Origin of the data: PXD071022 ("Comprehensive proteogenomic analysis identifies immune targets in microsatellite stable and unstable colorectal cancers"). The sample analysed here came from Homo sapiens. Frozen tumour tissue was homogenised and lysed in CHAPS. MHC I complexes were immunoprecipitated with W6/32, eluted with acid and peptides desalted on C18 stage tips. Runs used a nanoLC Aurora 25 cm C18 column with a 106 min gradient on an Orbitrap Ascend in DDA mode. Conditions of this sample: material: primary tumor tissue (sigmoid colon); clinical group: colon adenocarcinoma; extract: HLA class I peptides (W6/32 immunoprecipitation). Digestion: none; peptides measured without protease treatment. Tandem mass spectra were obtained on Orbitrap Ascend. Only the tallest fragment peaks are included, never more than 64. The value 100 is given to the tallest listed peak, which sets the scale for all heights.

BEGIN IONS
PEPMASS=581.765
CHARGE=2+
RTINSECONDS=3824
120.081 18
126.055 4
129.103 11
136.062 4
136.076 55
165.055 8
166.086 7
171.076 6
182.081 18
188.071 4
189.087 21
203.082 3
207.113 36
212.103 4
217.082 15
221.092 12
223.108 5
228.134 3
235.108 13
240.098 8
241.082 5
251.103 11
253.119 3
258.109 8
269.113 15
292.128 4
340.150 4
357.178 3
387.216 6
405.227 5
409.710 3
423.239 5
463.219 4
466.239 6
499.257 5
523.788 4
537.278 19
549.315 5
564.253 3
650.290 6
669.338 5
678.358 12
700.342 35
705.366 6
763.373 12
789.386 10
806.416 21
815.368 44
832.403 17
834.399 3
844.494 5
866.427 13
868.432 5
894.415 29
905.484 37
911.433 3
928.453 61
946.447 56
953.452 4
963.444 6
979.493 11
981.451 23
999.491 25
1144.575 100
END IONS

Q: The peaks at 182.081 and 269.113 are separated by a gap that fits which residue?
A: Gap of 87.032 observed, consistent with residue mass 87.032 for serine (S).

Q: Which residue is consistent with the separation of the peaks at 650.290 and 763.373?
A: The spacing comes out at 113.083. That corresponds to leucine or isoleucine (L/I), residue mass 113.084.

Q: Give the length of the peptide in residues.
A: The peptide is 9 residues long.

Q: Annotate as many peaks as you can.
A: 182.081 y1, 269.113 y2, 669.338 y5, 832.403 y6, 946.447 y7, 217.082 b2, 650.290 b5, 763.373 b6, 894.415 b7, 981.451 b8, 251.103 y2-H2O, 815.368 y6-NH3, 963.444 b8-H2O, 189.087 a2, 953.452 a8, 136.076 imm Y

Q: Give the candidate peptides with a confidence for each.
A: SENYRIMSY
Match confidence: 0.99
Looks chimeric with: YALDYAQRY, 2+, precursor 581.78. Ions: 235.108 b2, 463.219 b4, 466.239 y3, 537.278 y4, 700.342 y5, 928.453 y7, 999.491 y8